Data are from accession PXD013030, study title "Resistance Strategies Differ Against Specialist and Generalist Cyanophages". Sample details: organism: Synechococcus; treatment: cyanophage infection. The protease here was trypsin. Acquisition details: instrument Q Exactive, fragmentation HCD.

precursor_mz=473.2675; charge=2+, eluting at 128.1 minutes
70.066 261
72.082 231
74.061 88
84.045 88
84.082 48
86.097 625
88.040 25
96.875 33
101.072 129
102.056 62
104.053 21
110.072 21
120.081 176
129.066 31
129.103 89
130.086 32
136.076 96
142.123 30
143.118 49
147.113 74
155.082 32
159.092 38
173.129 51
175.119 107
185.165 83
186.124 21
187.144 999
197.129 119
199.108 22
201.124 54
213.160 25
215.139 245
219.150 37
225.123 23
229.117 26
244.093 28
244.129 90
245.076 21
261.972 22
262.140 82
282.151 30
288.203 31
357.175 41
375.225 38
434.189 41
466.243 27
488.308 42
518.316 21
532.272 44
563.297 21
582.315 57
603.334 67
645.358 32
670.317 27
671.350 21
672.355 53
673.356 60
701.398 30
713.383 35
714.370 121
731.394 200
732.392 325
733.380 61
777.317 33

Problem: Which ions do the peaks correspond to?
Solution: y1 +K 147.11, y2 +D 262.14, y3 +I 375.23, y4 +L 488.31, y5 +D 603.33, y6 +Q 731.39, b2 +TL 215.14, y1-H2O 129.10, y1-NH3 130.09, y2-H2O 244.13, y6-H2O 713.38, y6-NH3 714.37, b2-H2O 197.13, a1 74.06, a2 187.14, int. DL-CO 201.12, int. DL 229.12, int. QD 244.09, int. LQD 357.18, immonium Q-NH3 84.05, immonium K-NH3 84.08, immonium L/I 86.10, immonium D 88.04, immonium Q 101.07

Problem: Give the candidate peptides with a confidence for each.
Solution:
* TLQDLIDK	firm, 99%

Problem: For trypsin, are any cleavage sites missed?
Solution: None were missed.